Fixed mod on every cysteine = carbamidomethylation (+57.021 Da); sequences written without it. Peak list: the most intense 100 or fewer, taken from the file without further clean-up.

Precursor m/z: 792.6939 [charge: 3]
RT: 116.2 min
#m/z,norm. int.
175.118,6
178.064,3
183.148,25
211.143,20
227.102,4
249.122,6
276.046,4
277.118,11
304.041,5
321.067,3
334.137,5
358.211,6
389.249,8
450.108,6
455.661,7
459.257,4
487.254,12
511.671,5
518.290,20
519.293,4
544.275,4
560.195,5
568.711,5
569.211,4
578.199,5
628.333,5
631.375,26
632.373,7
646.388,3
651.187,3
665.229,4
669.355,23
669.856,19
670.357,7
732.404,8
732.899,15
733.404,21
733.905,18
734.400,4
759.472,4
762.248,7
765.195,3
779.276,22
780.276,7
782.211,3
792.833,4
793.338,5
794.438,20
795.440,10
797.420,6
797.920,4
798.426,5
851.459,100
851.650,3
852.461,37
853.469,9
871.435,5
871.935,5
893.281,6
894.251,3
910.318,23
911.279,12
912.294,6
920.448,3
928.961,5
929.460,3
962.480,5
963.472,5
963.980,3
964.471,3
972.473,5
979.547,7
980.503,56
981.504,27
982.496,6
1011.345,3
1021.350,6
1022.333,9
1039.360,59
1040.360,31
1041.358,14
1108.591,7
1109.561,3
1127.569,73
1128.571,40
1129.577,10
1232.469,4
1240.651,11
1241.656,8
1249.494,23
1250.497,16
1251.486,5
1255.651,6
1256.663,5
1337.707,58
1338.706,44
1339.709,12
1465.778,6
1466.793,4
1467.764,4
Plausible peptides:
- KCCESNMEPLFEGYIETLR [0.99]
Precursor error: +0.1 ppm
Intensity explained: 80%
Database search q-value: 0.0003
Labelled peaks: 175.12: y1, 183.15: int. PL-28, 211.14: int. PL, 227.10: int. EP, 249.12: int. FE-28, 277.12: int. FE, 321.07: int. CC, 334.14: int. FEG, 358.21: int. PLF, 389.25: y3, 450.11: int. CCE, 455.66: b7^2, 487.25: int. EPLF, 511.67: b8-17^2, 518.29: y4, 519.29: y4+i, 544.28: int. PLFEG, 560.20: b4-18, 568.71: b9^2, 569.21: b9^2+i, 578.20: b4, 631.38: y5, 632.37: y5+i, 665.23: b5, 669.36: y11^2, 669.86: y11^2+i, 670.36: y11^2+2i, 762.25: b6-17, 779.28: b6, 780.28: b6+i, 794.44: y6, 795.44: y6+i, 851.46: y7, 852.46: y7+i, 853.47: y7+2i, 910.32: b7, 963.47: y8-17, 964.47: y8-17+i, 980.50: y8, 981.50: y8+i, 1021.35: b8-18, 1022.33: b8-17, 1039.36: b8, 1040.36: b8+i, 1041.36: b8+2i, 1109.56: y9-18, 1127.57: y9, 1128.57: y9+i, 1129.58: y9+2i, 1232.47: b10-17, 1240.65: y10, 1241.66: y10+i, 1249.49: b10, 1250.50: b10+i, 1337.71: y11, 1338.71: y11+i, 1339.71: y11+2i

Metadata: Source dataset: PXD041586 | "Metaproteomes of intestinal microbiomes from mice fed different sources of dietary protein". Conditions of this sample: strain: C57BL/6J; material: feces; treatment: 20% casein protein diet. The protein sample was treated with trypsin for digestion. Spectra were acquired by HCD fragmentation; the instrument was Q Exactive HF.